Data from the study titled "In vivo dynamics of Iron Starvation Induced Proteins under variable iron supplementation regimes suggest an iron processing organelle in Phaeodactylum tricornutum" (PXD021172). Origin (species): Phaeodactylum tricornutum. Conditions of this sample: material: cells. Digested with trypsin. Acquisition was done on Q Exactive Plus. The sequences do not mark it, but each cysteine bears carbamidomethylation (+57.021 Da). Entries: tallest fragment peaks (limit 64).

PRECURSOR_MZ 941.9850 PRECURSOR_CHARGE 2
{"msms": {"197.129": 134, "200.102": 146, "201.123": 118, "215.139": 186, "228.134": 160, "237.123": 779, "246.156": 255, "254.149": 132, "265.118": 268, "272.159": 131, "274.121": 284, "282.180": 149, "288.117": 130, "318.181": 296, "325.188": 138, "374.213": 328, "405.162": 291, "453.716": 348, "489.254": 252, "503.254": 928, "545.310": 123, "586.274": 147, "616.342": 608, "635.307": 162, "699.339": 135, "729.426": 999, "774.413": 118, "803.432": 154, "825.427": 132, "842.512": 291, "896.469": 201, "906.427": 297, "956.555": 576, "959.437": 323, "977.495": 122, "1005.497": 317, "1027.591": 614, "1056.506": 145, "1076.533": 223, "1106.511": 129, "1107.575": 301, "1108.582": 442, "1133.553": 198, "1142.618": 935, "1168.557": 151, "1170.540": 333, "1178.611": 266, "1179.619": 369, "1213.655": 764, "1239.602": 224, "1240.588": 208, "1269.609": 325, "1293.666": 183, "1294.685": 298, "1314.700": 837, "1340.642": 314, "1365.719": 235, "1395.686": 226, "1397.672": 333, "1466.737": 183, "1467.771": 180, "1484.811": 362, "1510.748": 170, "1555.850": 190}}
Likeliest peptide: VAFVAGVADSTGYGWAIAK
Conf.: 0.90
Monoisotopic mass: 1881.9625 Da
Precursor error: -3.7 ppm
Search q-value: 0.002
Source protein: Enoyl-[acyl-carrier-protein] reductase (NADH) (PTTT1_LOCUS28402, A0A8J9S8F9)
Location: 11-29
Fragment matches: 201.123 y2-NH3, 318.181 b3, 545.310 b6, 1168.557 y11, 1239.602 y12, 1395.686 y14, 1466.737 y15